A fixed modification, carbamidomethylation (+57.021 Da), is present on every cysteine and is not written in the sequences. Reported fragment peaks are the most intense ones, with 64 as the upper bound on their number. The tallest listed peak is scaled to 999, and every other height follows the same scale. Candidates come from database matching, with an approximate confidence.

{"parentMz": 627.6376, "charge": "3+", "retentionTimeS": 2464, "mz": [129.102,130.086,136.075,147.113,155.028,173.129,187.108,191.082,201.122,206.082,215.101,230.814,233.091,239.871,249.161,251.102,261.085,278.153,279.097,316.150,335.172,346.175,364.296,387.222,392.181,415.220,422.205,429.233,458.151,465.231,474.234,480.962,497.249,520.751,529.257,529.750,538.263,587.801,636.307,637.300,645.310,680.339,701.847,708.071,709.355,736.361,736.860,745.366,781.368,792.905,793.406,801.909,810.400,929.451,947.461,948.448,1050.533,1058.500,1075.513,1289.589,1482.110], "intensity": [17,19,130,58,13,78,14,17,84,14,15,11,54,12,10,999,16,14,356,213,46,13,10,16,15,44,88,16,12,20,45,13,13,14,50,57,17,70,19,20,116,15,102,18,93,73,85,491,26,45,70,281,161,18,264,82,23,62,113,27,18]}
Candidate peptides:
#1 DYISLDVQHTSSISGMK (confidence 0.99)
PTMs: none
Calculated mass: 1879.8986 Da
Mass error: -4.0 ppm
Protein: Intron Large complex component GCFC2 (GCFC2, P16383)
Residues: 155-171
Organism: Homo sapiens
Precursor neutral mass: 1879.891 Da
Fragment matches:
129.102: y1-H2O
130.086: y1-NH3
136.075: Y immonium
147.113: y1
173.129: int. IS-CO
187.108: int. DV-CO
201.122: int. IS
215.101: int. DV
251.102: a2
261.085: b2-H2O
278.153: y2
279.097: b2
316.150: int. SLD
335.172: y3
346.175: y7-H2O^2
392.181: b3
415.220: int. SLDV
422.205: y4
429.233: int. ISLD
465.231: y9-H2O^2
474.234: y9^2
497.249: y14^3
529.257: y10-H2O^2
529.750: y10-NH3^2
538.263: y10^2
587.801: y11^2
636.307: y12-H2O^2
645.310: y12^2
701.847: y13^2
709.355: y7
736.361: y14-H2O^2
736.860: y14-NH3^2
745.366: y14^2
792.905: y15-H2O^2
793.406: y15-H2O^2 M+1
801.909: y15^2
810.400: y8
929.451: y9-H2O
947.461: y9
1058.500: y10-NH3
1075.513: y10

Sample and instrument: The sample material stems from Homo sapiens. For these spectra the fragmentation method was HCD.